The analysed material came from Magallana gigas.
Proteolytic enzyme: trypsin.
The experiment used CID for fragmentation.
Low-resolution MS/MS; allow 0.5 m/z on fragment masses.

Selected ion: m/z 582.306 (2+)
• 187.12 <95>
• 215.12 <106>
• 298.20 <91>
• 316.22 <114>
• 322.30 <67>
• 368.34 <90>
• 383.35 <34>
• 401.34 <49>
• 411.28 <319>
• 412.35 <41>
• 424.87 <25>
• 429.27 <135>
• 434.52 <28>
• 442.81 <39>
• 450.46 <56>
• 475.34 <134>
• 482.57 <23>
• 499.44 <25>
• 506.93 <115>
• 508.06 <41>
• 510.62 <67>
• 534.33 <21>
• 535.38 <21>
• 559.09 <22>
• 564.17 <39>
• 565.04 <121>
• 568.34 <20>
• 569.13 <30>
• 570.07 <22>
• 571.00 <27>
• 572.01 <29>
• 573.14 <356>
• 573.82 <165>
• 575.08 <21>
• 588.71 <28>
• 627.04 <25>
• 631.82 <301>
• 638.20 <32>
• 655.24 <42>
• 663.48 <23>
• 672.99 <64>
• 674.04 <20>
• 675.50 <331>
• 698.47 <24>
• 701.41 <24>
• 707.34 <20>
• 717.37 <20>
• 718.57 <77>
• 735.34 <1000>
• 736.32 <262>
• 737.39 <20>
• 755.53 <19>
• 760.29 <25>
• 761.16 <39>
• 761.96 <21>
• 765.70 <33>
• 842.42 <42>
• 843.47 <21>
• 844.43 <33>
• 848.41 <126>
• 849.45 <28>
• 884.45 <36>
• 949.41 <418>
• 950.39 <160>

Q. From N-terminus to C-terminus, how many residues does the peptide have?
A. Peptide length = 10 residues.

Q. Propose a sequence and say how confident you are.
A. TITLPSNDFR
Confidence: near certain

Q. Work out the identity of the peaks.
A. a_2 = 187.12; b_2 = 215.12; b_3-H2O = 298.20; b_3 = 316.22; y_2 = 322.30; y_6²⁺ = 368.34; a_4 = 401.34; b_4-H2O = 411.28; b_4-H2O iso1 = 412.35; b_4 = 429.27; y_8²⁺ = 475.34; y_4-NH3 = 534.33; parent-H2O²⁺ = 573.14; y_5 = 638.20; y_6-H2O = 717.37; y_6 = 735.34; y_6 iso1 = 736.32; b_8 = 842.42; b_8 iso1 = 843.47; y_7 = 848.41; y_7 iso1 = 849.45; y_8 = 949.41; y_8 iso1 = 950.39